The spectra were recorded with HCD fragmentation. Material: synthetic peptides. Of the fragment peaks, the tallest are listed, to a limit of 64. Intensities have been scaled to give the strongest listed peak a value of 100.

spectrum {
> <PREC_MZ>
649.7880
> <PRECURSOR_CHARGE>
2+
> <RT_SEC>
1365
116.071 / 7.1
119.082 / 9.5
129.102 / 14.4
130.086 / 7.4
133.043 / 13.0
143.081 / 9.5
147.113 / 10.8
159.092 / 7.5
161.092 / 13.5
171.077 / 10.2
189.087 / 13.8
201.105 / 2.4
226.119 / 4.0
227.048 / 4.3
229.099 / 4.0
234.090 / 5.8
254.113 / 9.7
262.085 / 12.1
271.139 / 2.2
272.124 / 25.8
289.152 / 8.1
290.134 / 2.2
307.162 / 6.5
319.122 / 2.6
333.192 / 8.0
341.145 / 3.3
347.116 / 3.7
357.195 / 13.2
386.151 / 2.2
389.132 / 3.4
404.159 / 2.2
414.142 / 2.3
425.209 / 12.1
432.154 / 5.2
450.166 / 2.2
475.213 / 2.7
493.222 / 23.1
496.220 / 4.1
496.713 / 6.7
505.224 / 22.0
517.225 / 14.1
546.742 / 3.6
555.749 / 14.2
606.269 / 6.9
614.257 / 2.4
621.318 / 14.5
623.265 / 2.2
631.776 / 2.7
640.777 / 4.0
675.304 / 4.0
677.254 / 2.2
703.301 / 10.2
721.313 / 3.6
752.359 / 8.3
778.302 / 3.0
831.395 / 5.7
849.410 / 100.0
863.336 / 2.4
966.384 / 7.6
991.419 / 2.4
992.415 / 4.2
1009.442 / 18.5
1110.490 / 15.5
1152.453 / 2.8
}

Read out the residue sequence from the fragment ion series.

For precursor m/z 649.7880 and charge 2+: neutral mass 1297.561 Da.

For the y series, read from the C-terminus and start from water plus a proton (19.018):
y1 147.113: +128.095 = K
y2 333.192: +186.079 = W
y3 493.222: +160.030 = C(+57.02)
y4 621.318: +128.096 = K
y5 752.359: +131.041 = M
y6 849.410: +97.051 = P
y7 1009.442: +160.032 = C(+57.02)
y8 1110.490: +101.048 = T
What is left from the last y ion to MH+: 188.08 = a gap that could be G + M, or S + T

b series | from N-terminus | start H+ (1.007):
b2 189.087: +188.080 = a gap that could be G + M, or S + T
b3 290.134: +101.047 = T
b4 450.166: +160.032 = C(+57.02)
b? 966.384: +516.218 = an unresolved gap
b? 1152.453: +186.069 = W
Taking water and the last b ion from MH+ leaves 128.11 = K

These singly charged ions give only part of the sequence: [gap 188.080]TC(cam)PMKC(cam)WK.

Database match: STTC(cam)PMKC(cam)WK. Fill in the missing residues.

Gap 188.080 -> ST (188.080)
The whole peptide comes to 1297.562 Da, against 1297.561 measured.

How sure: 99%
Interpreted peaks: y6 at 849.410 | b3-H2O at 272.124 | y3 at 493.222 | y7++ at 505.224 | y7 at 1009.442 | y8 at 1110.490 | y4 at 621.318 | y1-H2O at 129.102 | y8++ at 555.749 | internal-C(cam)PMK at 517.225 | b2 at 189.087 | a2 at 161.092 | internal-PMK at 357.195 | imm. C(cam) at 133.043 | y6++ at 425.209 | internal-TC(cam) at 262.085 | y1 at 147.113 | internal-PMKC(cam)W at 703.301 | b2-H2O at 171.077 | y5 at 752.359 | y2 at 333.192 | b8 at 966.384 | imm. W at 159.092 | y1-NH3 at 130.086 | y9++ at 606.269 | y7-NH3++ at 496.713 | internal-TC(cam)-CO at 234.090 | b4-H2O at 432.154 | y7-NH3 at 992.415 | internal-PM at 229.099 | prec-H2O++ at 640.777 | internal-C(cam)W at 347.116 | y8-H2O++ at 546.742 | internal-C(cam)PM at 389.132 | b9 at 1152.453 | y3-H2O at 475.213 | internal-C(cam)W-CO at 319.122 | internal-PM-CO at 201.105 | b4 at 450.166 | b3 at 290.134